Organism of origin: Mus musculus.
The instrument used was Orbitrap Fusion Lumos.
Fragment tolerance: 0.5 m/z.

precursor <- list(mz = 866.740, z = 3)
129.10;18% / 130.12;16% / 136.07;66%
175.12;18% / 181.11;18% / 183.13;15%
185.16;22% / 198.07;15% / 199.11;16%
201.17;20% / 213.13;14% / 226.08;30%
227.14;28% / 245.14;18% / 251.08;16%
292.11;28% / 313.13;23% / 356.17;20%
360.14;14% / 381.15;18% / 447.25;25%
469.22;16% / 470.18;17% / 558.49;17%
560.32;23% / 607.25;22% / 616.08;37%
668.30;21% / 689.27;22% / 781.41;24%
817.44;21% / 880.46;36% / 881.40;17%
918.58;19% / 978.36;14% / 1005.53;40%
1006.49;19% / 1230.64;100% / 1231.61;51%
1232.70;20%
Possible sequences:
  SAAT[+79.9663]PEELVYQVPQSTQELSGAGR - 0.60
  S[+79.9663]AATPEELVYQVPQSTQELSGAGR - 0.35
Protein's organism: Mus musculus; Precursor neutral mass: 2597.198 Da
Interpreted peaks for the leading candidate: 136.07 [imm(Y)], 175.12 [y1], 313.13 [b4-H3PO4], 360.14 [y4], 447.25 [y5], 560.32 [y6], 616.08 [y12++], 668.30 [b7-H3PO4], 689.27 [y7], 781.41 [b8-H3PO4], 817.44 [y8], 880.46 [b9-H3PO4], 881.40 [b9-H3PO4 isotope], 918.58 [y9], 978.36 [b9], 1005.53 [y10], 1006.49 [y10 isotope], 1230.64 [y12], 1231.61 [y12 isotope]